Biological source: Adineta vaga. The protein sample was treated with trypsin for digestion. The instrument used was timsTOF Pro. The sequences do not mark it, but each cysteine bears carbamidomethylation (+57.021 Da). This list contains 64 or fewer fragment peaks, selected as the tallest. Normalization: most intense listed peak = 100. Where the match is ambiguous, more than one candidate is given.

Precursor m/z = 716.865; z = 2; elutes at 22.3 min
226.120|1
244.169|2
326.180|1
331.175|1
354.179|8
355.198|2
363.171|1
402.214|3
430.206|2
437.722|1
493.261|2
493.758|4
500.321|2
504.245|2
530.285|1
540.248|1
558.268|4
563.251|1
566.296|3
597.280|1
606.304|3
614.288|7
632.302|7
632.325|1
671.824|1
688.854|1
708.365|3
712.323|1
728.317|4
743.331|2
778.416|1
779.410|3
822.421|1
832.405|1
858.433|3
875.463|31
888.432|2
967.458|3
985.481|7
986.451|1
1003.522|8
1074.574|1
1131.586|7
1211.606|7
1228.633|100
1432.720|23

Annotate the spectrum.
{"244.17": "y2", "500.32": "y4", "778.42": "y6", "875.46": "y7", "1003.52": "y8", "1074.57": "y9", "1131.59": "y10", "566.30": "y10²⁺", "1228.63": "y11", "430.21": "b5", "558.27": "b6", "355.20": "y3-NH3", "858.43": "y7-NH3", "493.26": "y8-H2O²⁺", "493.76": "y8-NH3²⁺", "1211.61": "y11-NH3", "606.30": "y11-NH3²⁺", "540.25": "b6-H2O", "402.21": "a5", "708.37": "parent-NH3²⁺", "1432.72": "parent", "226.12": "internal QP", "354.18": "internal PGAQ", "504.25": "internal PYDK", "632.30": "internal PYDKQ"}

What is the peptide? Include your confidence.
GFPGAQPYDKQPK
Confidence: almost certain
Next best: n/a

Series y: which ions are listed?
y2, y4, y6, y7, y8, y9, y10 and y11.

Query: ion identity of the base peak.
m/z 1228.633 is assigned as y11, that is, the last 11 residues (PGAQPYDKQPK), charge 1+.

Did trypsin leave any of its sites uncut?
1 left uncut: after K10.